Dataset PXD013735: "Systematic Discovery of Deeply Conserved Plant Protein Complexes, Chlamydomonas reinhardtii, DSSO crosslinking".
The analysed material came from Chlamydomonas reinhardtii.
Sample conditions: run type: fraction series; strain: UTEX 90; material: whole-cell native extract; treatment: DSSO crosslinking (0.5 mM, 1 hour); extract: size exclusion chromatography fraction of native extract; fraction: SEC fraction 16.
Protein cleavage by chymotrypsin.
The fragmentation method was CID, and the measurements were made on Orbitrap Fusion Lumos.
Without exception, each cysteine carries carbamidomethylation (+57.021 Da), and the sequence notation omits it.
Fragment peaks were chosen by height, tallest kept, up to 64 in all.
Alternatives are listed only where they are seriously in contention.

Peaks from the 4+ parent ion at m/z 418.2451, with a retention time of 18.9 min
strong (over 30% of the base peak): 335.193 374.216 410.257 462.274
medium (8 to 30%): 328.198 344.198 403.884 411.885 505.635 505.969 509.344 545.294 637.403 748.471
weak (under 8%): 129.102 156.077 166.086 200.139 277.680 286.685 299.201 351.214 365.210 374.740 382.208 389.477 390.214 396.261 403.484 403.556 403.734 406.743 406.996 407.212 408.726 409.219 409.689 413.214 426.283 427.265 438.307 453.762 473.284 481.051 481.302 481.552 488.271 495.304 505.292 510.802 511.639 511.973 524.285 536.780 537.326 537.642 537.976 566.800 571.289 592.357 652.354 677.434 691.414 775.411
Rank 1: not identified